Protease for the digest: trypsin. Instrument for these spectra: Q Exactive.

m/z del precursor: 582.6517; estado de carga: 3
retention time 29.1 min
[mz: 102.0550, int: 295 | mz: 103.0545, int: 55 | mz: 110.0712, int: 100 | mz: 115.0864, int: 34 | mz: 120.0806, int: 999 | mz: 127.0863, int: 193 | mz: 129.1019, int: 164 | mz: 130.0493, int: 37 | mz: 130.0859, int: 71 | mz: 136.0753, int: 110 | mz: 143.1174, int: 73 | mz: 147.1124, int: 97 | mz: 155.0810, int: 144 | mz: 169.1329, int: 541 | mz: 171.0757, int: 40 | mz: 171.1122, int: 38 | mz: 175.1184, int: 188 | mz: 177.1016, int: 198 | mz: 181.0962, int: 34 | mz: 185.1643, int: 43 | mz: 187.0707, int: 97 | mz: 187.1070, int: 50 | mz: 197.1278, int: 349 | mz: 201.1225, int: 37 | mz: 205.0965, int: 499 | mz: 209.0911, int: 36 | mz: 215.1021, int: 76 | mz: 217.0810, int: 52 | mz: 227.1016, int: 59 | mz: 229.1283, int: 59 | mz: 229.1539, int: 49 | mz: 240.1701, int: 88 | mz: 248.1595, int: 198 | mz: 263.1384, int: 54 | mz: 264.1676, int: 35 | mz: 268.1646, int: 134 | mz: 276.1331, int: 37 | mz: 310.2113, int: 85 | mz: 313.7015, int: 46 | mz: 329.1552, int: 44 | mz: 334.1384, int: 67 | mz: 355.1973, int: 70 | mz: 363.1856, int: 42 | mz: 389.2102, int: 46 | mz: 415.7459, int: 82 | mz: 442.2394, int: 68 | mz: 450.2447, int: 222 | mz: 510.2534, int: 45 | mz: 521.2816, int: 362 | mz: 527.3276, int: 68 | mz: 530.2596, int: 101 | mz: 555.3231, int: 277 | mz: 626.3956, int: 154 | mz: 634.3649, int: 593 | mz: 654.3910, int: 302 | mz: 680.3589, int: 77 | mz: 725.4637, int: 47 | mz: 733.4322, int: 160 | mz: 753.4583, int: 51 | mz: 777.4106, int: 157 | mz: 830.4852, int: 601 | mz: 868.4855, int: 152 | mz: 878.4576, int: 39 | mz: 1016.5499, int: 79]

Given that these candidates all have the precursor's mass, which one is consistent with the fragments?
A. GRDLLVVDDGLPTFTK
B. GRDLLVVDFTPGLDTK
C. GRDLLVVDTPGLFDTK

Result: C, GRDLLVVDTPGLFDTK.

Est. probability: 99%
Annotation:
mz,ion
147.1124,y1 +K
248.1595,y2 +T
363.1856,y3 +D
510.2534,y4 +F
680.3589,y6 +GL
777.4106,y7 +P
389.2102,y7++
878.4576,y8 +T
329.1552,b3 +GRD
442.2394,b4 +L
555.3231,b5 +L
654.3910,b6 +V
753.4583,b7 +V
868.4855,b8 +D
129.1019,y1-H2O
130.0859,y1-NH3
527.3276,a5
626.3956,a6
725.4637,a7
268.1646,int. PGL
530.2596,int. PGLFD
120.0806,F immonium